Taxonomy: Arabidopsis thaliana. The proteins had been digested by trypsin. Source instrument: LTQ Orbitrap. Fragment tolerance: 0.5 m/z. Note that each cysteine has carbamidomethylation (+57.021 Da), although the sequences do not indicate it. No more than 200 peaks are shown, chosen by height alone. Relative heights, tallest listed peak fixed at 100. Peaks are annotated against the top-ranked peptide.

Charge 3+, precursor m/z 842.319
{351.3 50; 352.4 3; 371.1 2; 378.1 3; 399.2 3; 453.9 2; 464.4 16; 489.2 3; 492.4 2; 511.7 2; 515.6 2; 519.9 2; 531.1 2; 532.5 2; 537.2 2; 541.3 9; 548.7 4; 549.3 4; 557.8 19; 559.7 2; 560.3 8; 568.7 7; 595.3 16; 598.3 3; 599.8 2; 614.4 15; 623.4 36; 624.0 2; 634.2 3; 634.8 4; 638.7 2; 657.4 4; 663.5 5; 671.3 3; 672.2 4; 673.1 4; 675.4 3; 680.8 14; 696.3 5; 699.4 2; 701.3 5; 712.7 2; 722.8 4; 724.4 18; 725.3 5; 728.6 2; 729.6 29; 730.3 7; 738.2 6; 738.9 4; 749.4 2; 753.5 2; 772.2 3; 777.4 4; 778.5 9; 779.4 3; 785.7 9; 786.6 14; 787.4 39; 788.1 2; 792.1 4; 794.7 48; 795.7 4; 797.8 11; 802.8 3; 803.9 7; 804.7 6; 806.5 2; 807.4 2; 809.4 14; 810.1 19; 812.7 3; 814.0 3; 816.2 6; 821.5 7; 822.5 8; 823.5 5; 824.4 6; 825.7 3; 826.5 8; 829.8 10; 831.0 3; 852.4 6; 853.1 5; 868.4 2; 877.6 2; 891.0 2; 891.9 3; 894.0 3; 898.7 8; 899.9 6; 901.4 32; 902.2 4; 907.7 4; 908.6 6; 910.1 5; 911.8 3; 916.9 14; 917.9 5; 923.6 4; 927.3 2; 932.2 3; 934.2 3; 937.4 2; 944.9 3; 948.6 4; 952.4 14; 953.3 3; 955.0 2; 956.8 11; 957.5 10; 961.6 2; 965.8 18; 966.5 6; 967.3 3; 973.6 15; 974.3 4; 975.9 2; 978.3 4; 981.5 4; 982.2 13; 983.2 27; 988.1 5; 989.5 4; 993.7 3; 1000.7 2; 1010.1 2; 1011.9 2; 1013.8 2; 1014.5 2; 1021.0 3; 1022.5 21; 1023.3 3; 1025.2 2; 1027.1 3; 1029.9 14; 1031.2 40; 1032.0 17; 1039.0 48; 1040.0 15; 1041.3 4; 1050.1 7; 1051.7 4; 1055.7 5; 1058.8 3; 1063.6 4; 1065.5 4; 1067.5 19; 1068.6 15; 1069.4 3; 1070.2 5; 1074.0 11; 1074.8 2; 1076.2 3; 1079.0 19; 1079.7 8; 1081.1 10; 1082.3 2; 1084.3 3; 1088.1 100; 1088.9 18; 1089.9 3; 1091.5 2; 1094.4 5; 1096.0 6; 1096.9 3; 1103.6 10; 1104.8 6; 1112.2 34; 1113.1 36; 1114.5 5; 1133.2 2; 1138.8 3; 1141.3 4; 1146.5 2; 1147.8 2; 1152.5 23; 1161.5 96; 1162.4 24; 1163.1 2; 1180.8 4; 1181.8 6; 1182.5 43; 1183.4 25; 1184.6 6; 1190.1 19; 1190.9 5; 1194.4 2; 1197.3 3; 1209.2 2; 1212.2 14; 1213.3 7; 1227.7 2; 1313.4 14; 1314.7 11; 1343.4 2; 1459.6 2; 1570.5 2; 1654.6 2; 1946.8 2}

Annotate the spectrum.
y3 +FGK = 351.3, y4 +I = 464.4, y5 +M = 595.3, y6 +E = 724.4, y8 +LD = 952.4, y9 +D = 1067.5, y10 +D = 1182.5, y11 +M = 1313.4, b4 = 399.2, b12 = 1081.1, b12++ = 541.3, b13 +M = 1212.2, b14 +M = 1343.4, b15++ +D = 729.6, b16++ +D = 787.4, b18++ +LD = 901.4, b19++ +E = 965.8, b20++ +M = 1031.2, b21++ +I = 1088.1, b22++ +F = 1161.5, b23++ +G = 1190.1, y7-NH3 = 822.5, b9-H3PO4 = 696.3, b13-H3PO4 = 1114.5, b13-H3PO4++ = 557.8, b14-H3PO4++ = 623.4, b15-H3PO4++ = 680.8, b16-H2O++ = 778.5, b17-H3PO4++ = 794.7, b18-H3PO4++ = 852.4, b19-H3PO4++ = 916.9, b19-H2O++ = 956.8, b20-H3PO4++ = 982.2, b20-H2O++ = 1022.5, b21-H3PO4++ = 1039.0, b21-H2O++ = 1079.0, b22-H3PO4++ = 1112.2, b22-H2O++ = 1152.5, p-H3PO4+++ = 810.1, y3 iso1 = 352.4, y6 iso1 = 725.3, y7-NH3 iso1 = 823.5, y8 iso1 = 953.3, y9 iso1 = 1068.6, b12 iso1 = 1082.3, y10 iso1 = 1183.4, b13 iso1 = 1213.3

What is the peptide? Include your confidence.
#1 GGFHGGGGS[+79.9663]GDDMMDDLDEMIFGK, 99%